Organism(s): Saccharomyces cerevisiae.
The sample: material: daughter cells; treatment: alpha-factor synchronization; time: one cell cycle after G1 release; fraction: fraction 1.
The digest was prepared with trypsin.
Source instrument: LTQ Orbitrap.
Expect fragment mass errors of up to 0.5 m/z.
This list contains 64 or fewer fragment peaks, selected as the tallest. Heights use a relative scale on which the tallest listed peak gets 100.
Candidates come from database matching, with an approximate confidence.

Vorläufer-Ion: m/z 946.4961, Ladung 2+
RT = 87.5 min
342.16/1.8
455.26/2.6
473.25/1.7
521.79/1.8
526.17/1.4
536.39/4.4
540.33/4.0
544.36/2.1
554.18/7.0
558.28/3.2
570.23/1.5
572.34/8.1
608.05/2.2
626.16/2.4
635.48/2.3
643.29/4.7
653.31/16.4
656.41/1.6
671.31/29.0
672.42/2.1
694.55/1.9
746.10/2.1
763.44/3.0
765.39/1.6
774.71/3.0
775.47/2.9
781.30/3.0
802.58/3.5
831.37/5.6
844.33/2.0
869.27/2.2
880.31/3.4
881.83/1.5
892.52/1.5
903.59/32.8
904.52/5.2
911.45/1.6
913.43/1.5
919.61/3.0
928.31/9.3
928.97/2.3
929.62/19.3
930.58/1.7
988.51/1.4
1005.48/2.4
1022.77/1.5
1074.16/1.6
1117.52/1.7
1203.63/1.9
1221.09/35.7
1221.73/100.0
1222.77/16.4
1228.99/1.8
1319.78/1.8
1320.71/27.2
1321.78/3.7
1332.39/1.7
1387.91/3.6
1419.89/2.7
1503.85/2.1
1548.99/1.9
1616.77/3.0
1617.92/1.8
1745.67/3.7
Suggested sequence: TEIEVVPLTEEEQIEK[Label:13C(6)]
Reliability: high, 90%
Alternative assignments: -
Calculated monoisotopic mass: 1890.9769 Da
Share of listed intensity explained: 52%
Cleavages seen: 4 of 15
Order not shown by the fragments: T1-E4, P7-E10, E11-K16
Peak assignments: 781.30 y6; 1221.73 y10; 1320.71 y11; 1419.89 y12; 572.34 b5; 671.31 b6; 635.48 y5-NH3; 763.44 y6-H2O; 455.26 b4-H2O; 653.31 b6-H2O; 544.36 a5; 643.29 a6; 672.42 b6 iso1; 1222.77 y10 iso1; 1321.78 y11 iso1